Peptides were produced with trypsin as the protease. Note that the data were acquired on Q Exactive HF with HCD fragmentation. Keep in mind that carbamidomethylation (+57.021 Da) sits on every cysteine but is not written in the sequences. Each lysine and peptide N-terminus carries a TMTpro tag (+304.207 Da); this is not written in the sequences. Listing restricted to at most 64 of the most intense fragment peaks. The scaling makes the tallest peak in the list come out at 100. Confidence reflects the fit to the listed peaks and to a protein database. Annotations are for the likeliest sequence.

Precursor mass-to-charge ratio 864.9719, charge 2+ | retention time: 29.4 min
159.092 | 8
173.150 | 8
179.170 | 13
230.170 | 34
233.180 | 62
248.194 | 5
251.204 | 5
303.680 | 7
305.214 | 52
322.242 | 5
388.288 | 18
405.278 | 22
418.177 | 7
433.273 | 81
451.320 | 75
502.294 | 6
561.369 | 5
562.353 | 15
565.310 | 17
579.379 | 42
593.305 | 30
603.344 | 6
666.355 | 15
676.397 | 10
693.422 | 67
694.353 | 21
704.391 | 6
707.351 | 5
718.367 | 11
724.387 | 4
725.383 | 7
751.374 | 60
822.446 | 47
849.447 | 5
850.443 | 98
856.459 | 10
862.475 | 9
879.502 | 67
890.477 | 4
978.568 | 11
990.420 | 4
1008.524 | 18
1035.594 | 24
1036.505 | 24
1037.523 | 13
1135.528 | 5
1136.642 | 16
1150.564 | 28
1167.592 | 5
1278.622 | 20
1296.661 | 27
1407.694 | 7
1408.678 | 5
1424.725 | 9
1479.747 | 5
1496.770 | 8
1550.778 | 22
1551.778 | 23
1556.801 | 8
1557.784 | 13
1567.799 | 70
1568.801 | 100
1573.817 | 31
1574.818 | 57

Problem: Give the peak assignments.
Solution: {"y1": 451.320, "y2": 579.379, "y3": 693.422, "y4": 879.502, "y5": 978.568, "y6": 1035.594, "y7": 1136.642, "y8": 1296.661, "b1": 433.273, "b2": 593.305, "b3": 694.353, "b4": 751.374, "b5": 850.443, "b7": 1150.564, "b8": 1278.622, "y2-H2O": 561.369, "y2-NH3": 562.353, "y3-NH3": 676.397, "y4-NH3": 862.475, "a1": 405.278, "a2": 565.310, "a3": 666.355, "a5": 822.446, "p-NH3++": 856.459, "internal CTGV": 418.177, "immonium W": 159.092, "whole tag": 305.214}

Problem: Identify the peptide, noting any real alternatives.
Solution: QCTGVWNQK - near certain

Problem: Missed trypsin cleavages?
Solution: It has none.

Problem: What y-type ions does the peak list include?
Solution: y1, y2, y3, y4, y5, y6, y7 and y8.

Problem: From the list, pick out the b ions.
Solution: b1, b2, b3, b4, b5, b7 and b8.